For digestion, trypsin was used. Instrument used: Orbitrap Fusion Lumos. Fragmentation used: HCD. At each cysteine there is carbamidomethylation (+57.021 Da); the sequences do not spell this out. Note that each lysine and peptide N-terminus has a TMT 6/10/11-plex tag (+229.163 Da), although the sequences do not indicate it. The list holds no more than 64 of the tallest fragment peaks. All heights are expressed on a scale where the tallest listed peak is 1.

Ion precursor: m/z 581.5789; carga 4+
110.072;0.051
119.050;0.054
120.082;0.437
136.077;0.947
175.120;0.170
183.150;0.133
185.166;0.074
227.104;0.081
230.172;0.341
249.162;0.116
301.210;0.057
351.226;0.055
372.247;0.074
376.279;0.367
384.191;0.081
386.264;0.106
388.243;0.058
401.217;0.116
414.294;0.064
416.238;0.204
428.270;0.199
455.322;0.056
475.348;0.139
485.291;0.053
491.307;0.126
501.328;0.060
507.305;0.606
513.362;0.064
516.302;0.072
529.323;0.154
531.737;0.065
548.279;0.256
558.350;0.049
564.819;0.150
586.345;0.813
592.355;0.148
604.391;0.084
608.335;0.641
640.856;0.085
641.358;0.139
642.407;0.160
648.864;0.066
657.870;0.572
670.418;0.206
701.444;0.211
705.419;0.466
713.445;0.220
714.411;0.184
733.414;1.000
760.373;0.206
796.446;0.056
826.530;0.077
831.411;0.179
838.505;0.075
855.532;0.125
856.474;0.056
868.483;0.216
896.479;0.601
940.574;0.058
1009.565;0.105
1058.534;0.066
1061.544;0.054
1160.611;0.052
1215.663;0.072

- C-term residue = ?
  The residue is arginine (R).

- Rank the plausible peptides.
  GELGFYIVSN(deam)GTPKPER - secure

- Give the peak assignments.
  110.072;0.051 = unknown
119.050;0.054 = unknown
120.082;0.437 = Imm-F
136.077;0.947 = Imm-Y
175.120;0.170 = y1
183.150;0.133 = unknown
185.166;0.074 = unknown
227.104;0.081 = int. PE
230.172;0.341 = whole tag
249.162;0.116 = unknown
301.210;0.057 = unknown
351.226;0.055 = unknown
372.247;0.074 = unknown
376.279;0.367 = unknown
384.191;0.081 = y3-NH3
386.264;0.106 = unknown
388.243;0.058 = a2
401.217;0.116 = y3
414.294;0.064 = unknown
416.238;0.204 = b2
428.270;0.199 = y5++
455.322;0.056 = int. PK
475.348;0.139 = unknown
485.291;0.053 = unknown
491.307;0.126 = unknown
501.328;0.060 = a3
507.305;0.606 = y7++
513.362;0.064 = unknown
516.302;0.072 = unknown
529.323;0.154 = b3
531.737;0.065 = unknown
548.279;0.256 = unknown
558.350;0.049 = a4
564.819;0.150 = y8++
586.345;0.813 = b4
592.355;0.148 = unknown
604.391;0.084 = unknown
608.335;0.641 = y9++
640.856;0.085 = unknown
641.358;0.139 = unknown
642.407;0.160 = unknown
648.864;0.066 = y10-H2O++
657.870;0.572 = y10++
670.418;0.206 = unknown
701.444;0.211 = unknown
705.419;0.466 = a5
713.445;0.220 = unknown
714.411;0.184 = y11++
733.414;1.000 = b5
760.373;0.206 = unknown
796.446;0.056 = unknown
826.530;0.077 = unknown
831.411;0.179 = unknown
838.505;0.075 = y5-NH3
855.532;0.125 = y5
856.474;0.056 = unknown
868.483;0.216 = a6
896.479;0.601 = b6
940.574;0.058 = unknown
1009.565;0.105 = b7
1058.534;0.066 = unknown
1061.544;0.054 = unknown
1160.611;0.052 = unknown
1215.663;0.072 = y9